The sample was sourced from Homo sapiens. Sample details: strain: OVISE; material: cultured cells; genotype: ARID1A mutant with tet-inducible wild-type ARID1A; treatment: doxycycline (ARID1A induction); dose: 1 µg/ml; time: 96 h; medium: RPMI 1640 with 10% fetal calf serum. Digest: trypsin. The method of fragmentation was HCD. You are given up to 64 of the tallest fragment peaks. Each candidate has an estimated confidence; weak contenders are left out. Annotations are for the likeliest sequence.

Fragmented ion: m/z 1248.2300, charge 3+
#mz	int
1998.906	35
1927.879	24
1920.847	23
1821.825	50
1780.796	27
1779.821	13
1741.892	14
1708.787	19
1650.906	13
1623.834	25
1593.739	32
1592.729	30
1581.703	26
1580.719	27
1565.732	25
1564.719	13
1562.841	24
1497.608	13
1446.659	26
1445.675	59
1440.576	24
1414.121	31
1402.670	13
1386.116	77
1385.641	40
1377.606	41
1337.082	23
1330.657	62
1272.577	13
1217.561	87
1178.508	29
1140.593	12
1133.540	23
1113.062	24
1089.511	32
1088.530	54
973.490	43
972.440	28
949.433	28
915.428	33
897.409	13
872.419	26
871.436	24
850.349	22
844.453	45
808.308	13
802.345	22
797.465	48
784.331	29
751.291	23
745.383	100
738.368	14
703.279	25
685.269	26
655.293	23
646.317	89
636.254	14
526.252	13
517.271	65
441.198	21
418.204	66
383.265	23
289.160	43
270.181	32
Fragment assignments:
289.160 → y2 +NR
418.204 → y3 +E
517.271 → y4 +V
646.317 → y5 +E
745.383 → y6 +V
844.453 → y7 +V
973.490 → y8 +E
1088.530 → y9 +D
1217.561 → y10 +E
1330.657 → y11 +I
1445.675 → y12 +D
1592.729 → y13 +F
1337.082 → y23²⁺
1385.641 → y24²⁺ +P
1414.121 → y25²⁺ +G
703.279 → b6
802.345 → b7 +V
915.428 → b8 +L
972.440 → b9 +G
1821.825 → b17
1920.847 → b18 +V
441.198 → b4-H2O
685.269 → b6-H2O
784.331 → b7-H2O
897.409 → b8-H2O
270.181 → int(VLG)
1593.739 → y13 isotope
Peptide matches:
1. EESLEDVLGPPPDNDDVVNDFDIEDEVVEVENR at M+1 (more likely than not, 75%)
2. EESLEDVLGPPPDN(deam)DDVVNDFDIEDEVVEVENR (less likely, 10%)
A deamidated peptide is hard to tell from a heavier isotope of the unmodified one.
From protein: Ubiquitin-like domain-containing CTD phosphatase 1 (UBLCP1, Q8WVY7)
Position in protein: 79-111